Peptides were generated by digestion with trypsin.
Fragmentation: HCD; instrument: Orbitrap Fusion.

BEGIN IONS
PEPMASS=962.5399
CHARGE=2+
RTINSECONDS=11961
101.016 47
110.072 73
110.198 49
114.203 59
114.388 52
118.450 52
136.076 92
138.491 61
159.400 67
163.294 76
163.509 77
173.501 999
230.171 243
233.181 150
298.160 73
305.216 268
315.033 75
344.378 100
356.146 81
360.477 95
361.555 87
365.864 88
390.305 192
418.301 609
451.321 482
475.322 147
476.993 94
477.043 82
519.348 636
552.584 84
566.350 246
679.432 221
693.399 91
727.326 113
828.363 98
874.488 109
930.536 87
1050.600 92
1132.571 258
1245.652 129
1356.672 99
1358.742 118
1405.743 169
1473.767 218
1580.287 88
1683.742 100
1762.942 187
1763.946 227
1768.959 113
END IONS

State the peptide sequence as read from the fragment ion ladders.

With a charge of 2+, the precursor at m/z 962.5399 amounts to 1923.065 Da as a neutral molecule.

We read the y series from the C-terminus, starting from water plus a proton (19.018):
y1 451.321: +432.303 = K(+304.21)
y2 566.350: +115.029 = tentatively D
y3 679.432: +113.082 = L/I
y? 1050.600: +371.168 = residues not identified by this step
y? 1405.743: +355.143 = residues not identified by this step
Subtracting the last y ion from MH+: 518.33 = a gap that could be L/I + T, after taking off the terminal +304.21

With a proton (1.007) as the starting point, the b ladder from the N-terminus reads:
b1 418.301: +417.294 = L/I with the terminal +304.21
b2 519.348: +101.047 = T
b? 874.488: +355.140 = residues not identified by this step
b? 1132.571: +258.083 = tentatively E + E
b? 1245.652: +113.081 = L/I
b? 1358.742: +113.090 = L/I
b? 1473.767: +115.025 = tentatively D
From: last b ion; to: whole peptide (MH+ - H2O); difference: 432.29 = K(+304.21)

That gives (tmtpro)-LT[355.140 Da][258.083 Da]LL[115.025 Da]K(tmtpro); these steps do not settle the rest. L = Leu or Ile.

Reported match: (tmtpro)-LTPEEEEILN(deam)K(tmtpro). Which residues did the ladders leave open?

The gap of 355.140 is PEE, calculated 355.138.
The gap of 258.083 is EE, calculated 258.085.
The gap of 115.025 is N(deam), calculated 115.027.
Whole peptide: calculated 1923.070 Da, measured 1923.065.

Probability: 0.99
Assigned peaks: y1+ at 451.321 | y2+ at 566.350 | y3+ at 679.432 | y6+ at 1050.600 | y9+ at 1405.743 | b1+ at 418.301 | b2+ at 519.348 | b5+ at 874.488 | b7+ at 1132.571 | b8+ at 1245.652 | b9+ at 1358.742 | b10+ at 1473.767 | a1+ at 390.305 | internal-PEE at 356.146 | cleaved tag at 305.216